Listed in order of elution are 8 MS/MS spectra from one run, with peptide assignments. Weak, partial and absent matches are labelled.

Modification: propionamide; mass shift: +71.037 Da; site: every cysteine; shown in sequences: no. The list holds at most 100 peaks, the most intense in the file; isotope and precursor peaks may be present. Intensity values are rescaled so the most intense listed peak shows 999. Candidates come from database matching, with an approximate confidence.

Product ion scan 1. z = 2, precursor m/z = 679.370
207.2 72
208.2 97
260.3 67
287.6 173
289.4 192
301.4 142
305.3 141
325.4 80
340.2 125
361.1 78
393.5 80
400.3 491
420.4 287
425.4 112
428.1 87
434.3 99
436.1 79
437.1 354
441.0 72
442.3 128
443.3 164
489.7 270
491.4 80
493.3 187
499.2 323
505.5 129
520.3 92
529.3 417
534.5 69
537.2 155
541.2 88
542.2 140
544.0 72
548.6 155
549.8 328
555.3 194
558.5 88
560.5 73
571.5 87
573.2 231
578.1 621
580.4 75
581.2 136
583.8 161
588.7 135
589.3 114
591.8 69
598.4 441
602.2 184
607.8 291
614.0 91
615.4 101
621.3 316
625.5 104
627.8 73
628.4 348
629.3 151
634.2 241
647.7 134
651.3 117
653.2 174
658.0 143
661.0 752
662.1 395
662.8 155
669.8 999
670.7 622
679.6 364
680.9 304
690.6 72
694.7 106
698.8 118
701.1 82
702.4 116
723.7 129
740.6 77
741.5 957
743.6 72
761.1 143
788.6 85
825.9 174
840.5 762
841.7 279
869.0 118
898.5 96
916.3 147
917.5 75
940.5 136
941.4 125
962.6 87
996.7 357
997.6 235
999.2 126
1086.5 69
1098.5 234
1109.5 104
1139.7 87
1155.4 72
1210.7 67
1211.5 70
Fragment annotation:
ion	m/z
y3	305.3
y4	442.3
y5	529.3
y6	628.4
y7	741.5
y8	840.5
y10	996.7
y12²⁺	578.1
b3	260.3
b4	361.1
b12	1139.7
b13	1210.7
b7-H2O	598.4
b6-H2O or y10²⁺	499.2
precursor-H2O²⁺	669.8
y6 M+1	629.3
y8 M+1	841.7
y10 M+1	997.6
Plausible peptides:
  MAGTGVVIVSHSAK picked at isotope +1, almost certain, 99%
Formula: C58H101N17O18S | Calculated mass: 1355.7231 Da | Backbone bonds with an ion: 11 of 13 | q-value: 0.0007

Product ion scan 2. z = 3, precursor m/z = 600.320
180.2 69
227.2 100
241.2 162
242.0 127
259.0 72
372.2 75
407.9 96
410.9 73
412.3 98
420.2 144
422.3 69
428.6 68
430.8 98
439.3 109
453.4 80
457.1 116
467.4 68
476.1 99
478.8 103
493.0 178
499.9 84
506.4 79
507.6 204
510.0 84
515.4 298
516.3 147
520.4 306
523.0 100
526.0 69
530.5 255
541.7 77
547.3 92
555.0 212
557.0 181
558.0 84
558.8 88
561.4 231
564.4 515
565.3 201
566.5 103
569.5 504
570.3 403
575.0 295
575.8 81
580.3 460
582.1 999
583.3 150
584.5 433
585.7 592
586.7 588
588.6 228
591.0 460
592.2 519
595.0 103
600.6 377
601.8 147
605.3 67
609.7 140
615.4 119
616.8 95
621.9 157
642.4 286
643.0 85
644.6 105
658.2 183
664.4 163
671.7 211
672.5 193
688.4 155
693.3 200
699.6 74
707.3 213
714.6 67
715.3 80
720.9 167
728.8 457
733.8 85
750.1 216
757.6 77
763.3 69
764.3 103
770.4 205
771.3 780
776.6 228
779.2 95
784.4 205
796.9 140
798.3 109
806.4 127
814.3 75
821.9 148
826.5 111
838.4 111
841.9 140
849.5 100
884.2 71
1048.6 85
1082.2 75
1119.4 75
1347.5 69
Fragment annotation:
ion	m/z
y8²⁺	493.0
y9²⁺	585.7
y10²⁺	642.4
y11²⁺	707.3
y12²⁺	771.3
b4	515.4
b6	814.3
b6²⁺	407.9
b10²⁺	671.7
b11²⁺	728.8
y4-NH3	439.3
b2-NH3	241.2
Plausible peptides:
  TRQEIWERENIAPR picked at isotope +1, about even, 60%
  TRQ(+0.98)EIWERENIAPR, less likely, 35%
The extra dalton could be deamidation or an isotope peak.

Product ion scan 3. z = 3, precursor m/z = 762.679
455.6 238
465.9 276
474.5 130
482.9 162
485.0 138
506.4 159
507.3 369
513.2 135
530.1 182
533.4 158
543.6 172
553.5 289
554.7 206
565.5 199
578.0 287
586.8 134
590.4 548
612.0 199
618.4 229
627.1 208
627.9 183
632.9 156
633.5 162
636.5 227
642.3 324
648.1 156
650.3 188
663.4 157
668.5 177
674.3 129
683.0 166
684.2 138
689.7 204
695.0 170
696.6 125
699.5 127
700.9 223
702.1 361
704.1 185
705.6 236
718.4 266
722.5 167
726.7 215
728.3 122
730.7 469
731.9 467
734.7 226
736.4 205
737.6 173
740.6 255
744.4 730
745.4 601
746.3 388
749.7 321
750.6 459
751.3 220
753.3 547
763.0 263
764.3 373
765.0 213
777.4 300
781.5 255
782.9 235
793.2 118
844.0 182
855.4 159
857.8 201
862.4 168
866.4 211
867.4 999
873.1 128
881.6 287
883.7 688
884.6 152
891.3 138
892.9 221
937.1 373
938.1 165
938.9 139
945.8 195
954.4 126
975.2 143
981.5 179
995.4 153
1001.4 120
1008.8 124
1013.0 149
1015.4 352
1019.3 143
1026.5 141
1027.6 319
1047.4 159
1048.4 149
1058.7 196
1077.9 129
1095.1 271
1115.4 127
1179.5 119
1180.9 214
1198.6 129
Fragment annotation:
ion	m/z
y5	553.5
y8	883.7
y10²⁺	543.6
y12²⁺	668.5
b13²⁺	702.1
b19²⁺	1027.6
b12²⁺ or a6	636.5
y8 M+1	884.6
Plausible peptides:
  IGTTYKNDGYSAMNSESAYGR picked at isotope +1, highly likely, 85%
  IGTTYKNDGYSAMN(+0.98)SESAYGR, less likely, 10%
  IGTTYKN(+0.98)DGYSAMNSESAYGR, less likely, 5%
The extra dalton could be deamidation or an isotope peak.
Formula: C96H145N27O36S | Calculated mass: 2284.0066 Da | Backbone bonds with an ion: 5 of 20 | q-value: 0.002

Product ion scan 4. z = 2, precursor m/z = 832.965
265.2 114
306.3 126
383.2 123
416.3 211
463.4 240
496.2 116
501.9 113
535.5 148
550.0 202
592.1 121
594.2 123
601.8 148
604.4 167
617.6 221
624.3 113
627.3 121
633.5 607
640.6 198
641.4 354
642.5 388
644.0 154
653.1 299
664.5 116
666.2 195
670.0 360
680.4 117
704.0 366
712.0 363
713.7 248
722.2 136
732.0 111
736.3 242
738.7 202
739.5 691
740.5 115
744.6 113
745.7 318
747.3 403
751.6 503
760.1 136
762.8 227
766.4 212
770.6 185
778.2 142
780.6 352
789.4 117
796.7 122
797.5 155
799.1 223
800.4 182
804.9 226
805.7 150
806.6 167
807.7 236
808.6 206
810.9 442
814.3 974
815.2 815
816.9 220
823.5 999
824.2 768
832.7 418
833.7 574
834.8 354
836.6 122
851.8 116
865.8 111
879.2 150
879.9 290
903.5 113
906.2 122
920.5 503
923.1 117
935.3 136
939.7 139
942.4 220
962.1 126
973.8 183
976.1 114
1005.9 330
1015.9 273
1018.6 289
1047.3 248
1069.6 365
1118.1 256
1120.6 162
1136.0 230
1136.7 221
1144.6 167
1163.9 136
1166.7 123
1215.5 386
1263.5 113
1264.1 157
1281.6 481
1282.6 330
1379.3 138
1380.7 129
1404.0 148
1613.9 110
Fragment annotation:
ion	m/z
y9	1069.6
y9²⁺	535.5
y11	1281.6
y11²⁺	641.4
y12	1380.7
y13²⁺	747.3
b4	383.2
b11-NH3	1144.6
precursor-H2O²⁺	823.5
y11 M+1	1282.6
Plausible peptides:
  VALVPDHFAPNKDIK picked at isotope +1, highly likely, 95%
Formula: C77H122N20O21 | Calculated mass: 1662.9093 Da | Backbone bonds with an ion: 4 of 14 | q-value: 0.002

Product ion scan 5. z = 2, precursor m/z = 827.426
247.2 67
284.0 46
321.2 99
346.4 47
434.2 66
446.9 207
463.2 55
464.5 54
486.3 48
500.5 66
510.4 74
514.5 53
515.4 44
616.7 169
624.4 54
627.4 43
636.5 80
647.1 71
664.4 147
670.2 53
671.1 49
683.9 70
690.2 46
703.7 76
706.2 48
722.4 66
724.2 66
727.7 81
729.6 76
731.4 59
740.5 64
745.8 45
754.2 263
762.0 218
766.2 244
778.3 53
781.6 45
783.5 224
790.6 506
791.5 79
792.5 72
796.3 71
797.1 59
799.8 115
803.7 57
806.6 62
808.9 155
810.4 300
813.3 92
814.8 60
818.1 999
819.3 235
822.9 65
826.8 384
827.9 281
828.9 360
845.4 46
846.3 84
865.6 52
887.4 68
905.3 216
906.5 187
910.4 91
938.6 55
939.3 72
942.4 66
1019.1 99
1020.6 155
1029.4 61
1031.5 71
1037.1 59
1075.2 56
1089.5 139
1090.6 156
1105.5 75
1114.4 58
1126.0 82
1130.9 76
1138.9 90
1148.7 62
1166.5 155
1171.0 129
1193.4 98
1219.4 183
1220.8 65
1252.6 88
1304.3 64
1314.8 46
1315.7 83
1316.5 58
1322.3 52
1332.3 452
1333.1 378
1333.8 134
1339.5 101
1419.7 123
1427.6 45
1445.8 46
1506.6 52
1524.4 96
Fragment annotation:
ion	m/z
y2	321.2
y3	434.2
y6	790.6
y7	905.3
y9	1089.5
y10	1252.6
y11	1339.5
y11²⁺	670.2
b11	1219.4
b12	1332.3
y7-H2O	887.4
b8-H2O	845.4
precursor-H2O²⁺	818.1
y6 M+1	791.5
b12 M+1	1333.1
Plausible peptides:
  EALSYAIDREAICK picked at isotope +1, almost certain, 99%
Formula: C71H117N19O24S | Calculated mass: 1651.8240 Da | Backbone bonds with an ion: 7 of 13 | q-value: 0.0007

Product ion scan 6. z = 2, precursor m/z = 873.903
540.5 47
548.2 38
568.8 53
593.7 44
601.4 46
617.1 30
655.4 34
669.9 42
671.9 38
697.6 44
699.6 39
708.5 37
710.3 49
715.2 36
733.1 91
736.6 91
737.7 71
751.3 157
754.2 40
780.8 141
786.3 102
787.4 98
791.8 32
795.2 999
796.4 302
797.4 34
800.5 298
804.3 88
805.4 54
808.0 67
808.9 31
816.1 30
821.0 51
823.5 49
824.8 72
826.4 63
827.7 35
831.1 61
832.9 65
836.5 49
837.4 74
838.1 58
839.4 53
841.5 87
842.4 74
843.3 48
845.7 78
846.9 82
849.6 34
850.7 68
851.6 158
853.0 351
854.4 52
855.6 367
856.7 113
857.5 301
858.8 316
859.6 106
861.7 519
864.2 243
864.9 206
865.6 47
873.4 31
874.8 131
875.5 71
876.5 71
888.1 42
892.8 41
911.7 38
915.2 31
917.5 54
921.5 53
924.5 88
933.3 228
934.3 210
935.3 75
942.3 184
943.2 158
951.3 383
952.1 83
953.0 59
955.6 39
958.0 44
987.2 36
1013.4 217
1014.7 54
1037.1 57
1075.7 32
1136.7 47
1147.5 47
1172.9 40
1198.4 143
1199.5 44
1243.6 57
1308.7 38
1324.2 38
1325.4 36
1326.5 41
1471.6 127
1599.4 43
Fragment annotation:
ion	m/z
y6	795.2
y7	942.3
y8	1013.4
y10	1198.4
y11	1326.5
y13²⁺	780.8
b5	548.2
b7	733.1
b8	804.3
b9	951.3
b13	1471.6
b7-H2O	715.2
b8-H2O	786.3
b9-H2O	933.3
precursor-H2O²⁺	864.2
y6 M+1	796.4
b8 M+1	805.4
b9 M+1	952.1
y10 M+1	1199.5
Plausible peptides:
  GQSFQGQAFPEFM(+15.99)QK picked at isotope +1, almost certain, 99%
Formula: C78H112N20O24S | Calculated mass: 1744.7879 Da | Backbone bonds with an ion: 7 of 14 | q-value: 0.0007

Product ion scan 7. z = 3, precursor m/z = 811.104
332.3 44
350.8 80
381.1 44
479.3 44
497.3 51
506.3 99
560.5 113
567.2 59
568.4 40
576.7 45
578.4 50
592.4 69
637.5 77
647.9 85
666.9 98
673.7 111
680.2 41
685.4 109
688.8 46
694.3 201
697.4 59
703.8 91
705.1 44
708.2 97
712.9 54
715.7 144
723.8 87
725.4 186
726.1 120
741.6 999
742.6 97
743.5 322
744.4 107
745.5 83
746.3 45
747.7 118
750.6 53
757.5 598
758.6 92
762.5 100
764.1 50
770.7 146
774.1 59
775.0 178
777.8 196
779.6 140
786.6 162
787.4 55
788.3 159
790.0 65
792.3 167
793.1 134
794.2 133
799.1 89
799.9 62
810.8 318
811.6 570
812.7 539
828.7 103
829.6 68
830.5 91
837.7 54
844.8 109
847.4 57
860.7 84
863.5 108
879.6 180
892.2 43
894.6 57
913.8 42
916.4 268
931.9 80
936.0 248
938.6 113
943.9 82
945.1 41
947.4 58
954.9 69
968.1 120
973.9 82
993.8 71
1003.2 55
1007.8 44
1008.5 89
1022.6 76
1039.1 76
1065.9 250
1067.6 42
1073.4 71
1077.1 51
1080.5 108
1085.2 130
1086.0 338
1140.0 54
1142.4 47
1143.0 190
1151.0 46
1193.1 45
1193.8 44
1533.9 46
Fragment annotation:
ion	m/z
y4	332.3
y6	560.5
y10	916.4
y18²⁺	931.9
y20²⁺	1003.2
y22³⁺	726.1
b6	497.3
b10	894.6
b14²⁺	694.3
b15²⁺	757.5
b16²⁺	786.6
b18²⁺	879.6
b19²⁺	936.0
b22²⁺	1086.0
b24²⁺	1143.0
b6-H2O	479.3
Plausible peptides:
  ALAVAAAPTKTDYLQGDAIDLAGGK picked at isotope +1, highly likely, 90%
  ALAVAAAPTKTDYLQ(+0.98)GDAIDLAGGK, less likely, 5%
The extra dalton could be deamidation or an isotope peak.
Formula: C107H176N28O36 | Calculated mass: 2429.2802 Da | Backbone bonds with an ion: 13 of 24 | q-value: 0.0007

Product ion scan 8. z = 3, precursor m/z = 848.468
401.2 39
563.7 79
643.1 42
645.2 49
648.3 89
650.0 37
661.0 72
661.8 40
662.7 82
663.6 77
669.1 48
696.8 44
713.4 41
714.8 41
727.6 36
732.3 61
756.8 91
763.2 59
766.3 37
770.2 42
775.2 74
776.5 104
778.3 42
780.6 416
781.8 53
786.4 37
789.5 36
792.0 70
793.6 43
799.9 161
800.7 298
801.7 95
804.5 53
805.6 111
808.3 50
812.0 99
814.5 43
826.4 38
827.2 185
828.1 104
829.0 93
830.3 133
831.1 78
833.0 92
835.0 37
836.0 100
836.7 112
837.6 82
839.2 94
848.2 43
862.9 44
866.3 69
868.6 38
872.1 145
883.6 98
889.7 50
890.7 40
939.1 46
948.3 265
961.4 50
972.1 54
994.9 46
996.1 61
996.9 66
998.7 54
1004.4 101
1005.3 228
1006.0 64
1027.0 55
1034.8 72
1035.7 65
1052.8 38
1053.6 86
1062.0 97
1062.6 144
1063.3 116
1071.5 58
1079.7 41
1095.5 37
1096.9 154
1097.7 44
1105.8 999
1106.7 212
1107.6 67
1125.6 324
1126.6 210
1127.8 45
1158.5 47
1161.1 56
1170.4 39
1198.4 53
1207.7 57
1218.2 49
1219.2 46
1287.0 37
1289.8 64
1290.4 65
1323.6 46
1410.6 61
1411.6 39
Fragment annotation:
ion	m/z
y7	800.7
y10	1125.6
y13²⁺	727.6
y15²⁺	827.2
y16²⁺	883.6
y17²⁺	948.3
y18²⁺	1004.4
y20²⁺	1105.8
y21³⁺	780.6
b6	648.3
b9	961.4
b12	1289.8
b15²⁺	814.5
b16²⁺	872.1
b15-H2O²⁺	805.6
y19²⁺ or b19-H2O²⁺	1062.0
y7 M+1	801.7
y10 M+1	1126.6
Plausible peptides:
  GFKSDIEIAQEAKPLDIREIAAK picked at isotope +1, highly likely, 95%
Formula: C113H188N30O36 | Calculated mass: 2541.3803 Da | Backbone bonds with an ion: 12 of 22 | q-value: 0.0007

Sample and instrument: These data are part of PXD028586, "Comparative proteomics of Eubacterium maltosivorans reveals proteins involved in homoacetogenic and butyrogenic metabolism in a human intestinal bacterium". organism=Eubacterium maltosivorans. Eubacterium maltosivorans, a human intestinal acetogen, was grown on lactate plus acetate, on H2/CO2, or on glucose to find proteins involved in lactate use and in the Wood-Ljungdahl pathway. Cell proteomes from each growth condition (three biological replicates each) were compared. Sample details: material: cells; time: late exponential phase. Proteins were subjected to digestion with trypsin. Instrument: LTQ Orbitrap (fragmentation by CID). Fragment masses are of low resolution, good to about 0.5 m/z.